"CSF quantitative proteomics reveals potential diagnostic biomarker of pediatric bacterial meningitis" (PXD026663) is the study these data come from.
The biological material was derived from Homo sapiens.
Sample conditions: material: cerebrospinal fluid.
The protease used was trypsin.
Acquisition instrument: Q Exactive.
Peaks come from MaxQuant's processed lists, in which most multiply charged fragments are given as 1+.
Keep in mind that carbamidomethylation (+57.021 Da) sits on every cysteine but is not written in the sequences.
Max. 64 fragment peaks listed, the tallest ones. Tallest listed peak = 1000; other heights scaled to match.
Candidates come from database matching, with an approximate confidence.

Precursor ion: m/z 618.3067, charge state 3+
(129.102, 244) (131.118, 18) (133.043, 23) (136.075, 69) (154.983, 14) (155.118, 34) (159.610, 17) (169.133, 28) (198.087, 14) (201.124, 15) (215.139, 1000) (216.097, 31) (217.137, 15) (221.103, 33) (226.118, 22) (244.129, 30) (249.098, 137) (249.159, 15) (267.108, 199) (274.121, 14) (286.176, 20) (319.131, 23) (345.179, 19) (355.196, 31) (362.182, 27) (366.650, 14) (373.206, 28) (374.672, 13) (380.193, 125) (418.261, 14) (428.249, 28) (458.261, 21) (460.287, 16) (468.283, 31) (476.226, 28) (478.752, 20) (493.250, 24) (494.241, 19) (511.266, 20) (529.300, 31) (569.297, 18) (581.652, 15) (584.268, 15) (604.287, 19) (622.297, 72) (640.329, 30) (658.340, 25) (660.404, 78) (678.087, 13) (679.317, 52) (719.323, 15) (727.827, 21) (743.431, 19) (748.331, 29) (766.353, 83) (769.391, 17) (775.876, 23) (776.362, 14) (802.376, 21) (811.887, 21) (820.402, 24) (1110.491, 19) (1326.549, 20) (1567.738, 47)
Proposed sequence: EHLNQGSSQETDKLAPV - 0.99
Modifications: none
Monoisotopic mass: 1851.8963 Da
Precursor mass error: +1.1 ppm
Matched intensity: 66%
Backbone bonds with an ion: 11 of 16
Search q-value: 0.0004
From protein: Secretogranin-2 (SCG2, P13521)
Residues: 549-565
Protein's organism: Homo sapiens
Neutral mass: 1851.898 Da
Peptide ends: one end was not made by the enzyme
Stretches of unproven order: E1-H2, S8-E10, T11-D12, P16-V17
Ion assignments: {"215.139": "y2", "286.176": "y3", "743.431": "y7", "267.108": "b2", "380.193": "b3", "494.241": "b4", "622.297": "b5", "679.317": "b6", "766.353": "b7", "1110.491": "b10", "1326.549": "b12", "727.827": "b13++", "1567.738": "b14", "249.098": "b2-H2O", "362.182": "b3-H2O", "476.226": "b4-H2O", "604.287": "b5-H2O", "748.331": "b7-H2O", "374.672": "b7-H2O++", "719.323": "b13-NH3++", "198.087": "internal SQ-H2O", "216.097": "internal SQ", "244.129": "internal DK", "345.179": "internal TDK", "428.249": "internal DKLA", "458.261": "internal TDKL", "493.250": "internal HLNQ"}